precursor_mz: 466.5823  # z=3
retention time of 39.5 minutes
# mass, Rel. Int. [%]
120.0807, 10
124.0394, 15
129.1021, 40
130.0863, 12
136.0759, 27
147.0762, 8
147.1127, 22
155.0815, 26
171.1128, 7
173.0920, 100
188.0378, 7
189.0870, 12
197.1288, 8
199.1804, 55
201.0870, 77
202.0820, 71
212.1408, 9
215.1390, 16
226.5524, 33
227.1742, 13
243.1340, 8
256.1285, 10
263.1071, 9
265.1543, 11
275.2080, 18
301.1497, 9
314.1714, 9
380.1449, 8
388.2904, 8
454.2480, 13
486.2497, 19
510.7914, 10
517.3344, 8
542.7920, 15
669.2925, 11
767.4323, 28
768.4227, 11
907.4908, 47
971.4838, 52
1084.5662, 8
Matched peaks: {"147.1127": "y1", "275.2080": "y2", "388.2904": "y3", "517.3344": "y4", "767.4323": "y6", "971.4838": "y8", "486.2497": "y8^2", "1084.5662": "y9", "542.7920": "y9^2", "201.0870": "b2", "314.1714": "b3", "129.1021": "y1-H2O", "130.0863": "y1-NH3", "907.4908": "y8-CH4SO", "454.2480": "y8-CH4SO^2", "510.7914": "y9-CH4SO^2", "173.0920": "a2", "171.1128": "IG internal", "199.1804": "II-CO internal", "215.1390": "EI-CO internal", "227.1742": "II internal", "243.1340": "EI internal", "380.1449": "SYE internal", "136.0759": "imm(Y)"}
Interpretation: AEIIGM[+15.9949]SYEIKK
Certainty: 0.99
Modifications: oxidation on M6 | Elemental formula: C62H104N14O20S | Explained intensity: 70% | Observed mass: 1396.725 Da | Order taken from the database: A1-E2, G5-M6, S7-Y8

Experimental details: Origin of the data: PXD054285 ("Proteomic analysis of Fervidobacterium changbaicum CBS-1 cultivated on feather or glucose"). Sample origin: Fervidobacterium changbaicum. Sample conditions: strain: CBS-1; genome: CP026721. Protein digestion was performed with trypsin. The peptides were measured on Orbitrap Exploris 480.